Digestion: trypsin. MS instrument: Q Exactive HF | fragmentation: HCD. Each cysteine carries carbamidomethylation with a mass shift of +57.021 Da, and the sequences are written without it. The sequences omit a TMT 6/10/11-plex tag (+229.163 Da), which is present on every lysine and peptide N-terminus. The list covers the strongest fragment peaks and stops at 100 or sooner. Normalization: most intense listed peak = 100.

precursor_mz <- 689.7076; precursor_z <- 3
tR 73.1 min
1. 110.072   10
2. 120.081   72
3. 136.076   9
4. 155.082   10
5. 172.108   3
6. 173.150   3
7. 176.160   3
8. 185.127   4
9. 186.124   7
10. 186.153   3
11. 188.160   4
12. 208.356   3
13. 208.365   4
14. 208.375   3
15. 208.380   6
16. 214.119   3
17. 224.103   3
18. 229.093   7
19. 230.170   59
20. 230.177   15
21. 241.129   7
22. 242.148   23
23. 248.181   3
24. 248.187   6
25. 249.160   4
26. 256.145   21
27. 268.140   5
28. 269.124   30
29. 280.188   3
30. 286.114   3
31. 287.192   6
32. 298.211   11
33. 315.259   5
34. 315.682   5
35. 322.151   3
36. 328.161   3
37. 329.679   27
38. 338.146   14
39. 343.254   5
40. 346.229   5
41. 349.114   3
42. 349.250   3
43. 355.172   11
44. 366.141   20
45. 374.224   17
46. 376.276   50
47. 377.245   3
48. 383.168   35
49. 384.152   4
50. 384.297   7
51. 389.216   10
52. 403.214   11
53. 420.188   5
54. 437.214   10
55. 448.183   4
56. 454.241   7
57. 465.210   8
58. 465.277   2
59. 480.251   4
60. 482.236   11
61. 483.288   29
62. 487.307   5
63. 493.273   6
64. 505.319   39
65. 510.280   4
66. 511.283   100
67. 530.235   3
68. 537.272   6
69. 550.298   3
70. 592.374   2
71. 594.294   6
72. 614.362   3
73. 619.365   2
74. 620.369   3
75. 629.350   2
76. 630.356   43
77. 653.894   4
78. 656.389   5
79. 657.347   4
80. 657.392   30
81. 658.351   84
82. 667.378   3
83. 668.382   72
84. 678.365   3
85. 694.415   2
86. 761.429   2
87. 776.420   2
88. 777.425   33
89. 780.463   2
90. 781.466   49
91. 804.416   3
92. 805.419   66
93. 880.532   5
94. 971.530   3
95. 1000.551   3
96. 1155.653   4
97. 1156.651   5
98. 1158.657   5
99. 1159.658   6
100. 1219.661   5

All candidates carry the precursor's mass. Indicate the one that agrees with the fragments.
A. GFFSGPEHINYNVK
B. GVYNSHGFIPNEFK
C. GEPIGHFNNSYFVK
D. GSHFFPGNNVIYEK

Selected: D, GSHFFPGNNVIYEK. The number of matched b and y ions is 2 for A, 2 for B, 2 for C and 16 for D.

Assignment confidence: 99%
Fragment ions:
imm(H)	110.072
imm(F)	120.081
imm(Y)	136.076
internal PG	155.082
internal NV-CO	186.124
internal NV	214.119
internal NN	229.093
tag ion	230.170
b3++	256.145
internal PGN	269.124
internal GNN	286.114
b1	287.192
internal NNV	328.161
b4++	329.679
a2	346.229
b2	374.224
y1	376.276
internal PGNN	383.168
b5++	403.214
b7++	480.251
internal PGNNV	482.236
a3	483.288
y2-H2O	487.307
b3-H2O	493.273
y2	505.319
b3	511.283
b8++	537.272
b9++	594.294
a4	630.356
b4	658.351
y3	668.382
a5	777.425
y4	781.466
b5	805.419
y5	880.532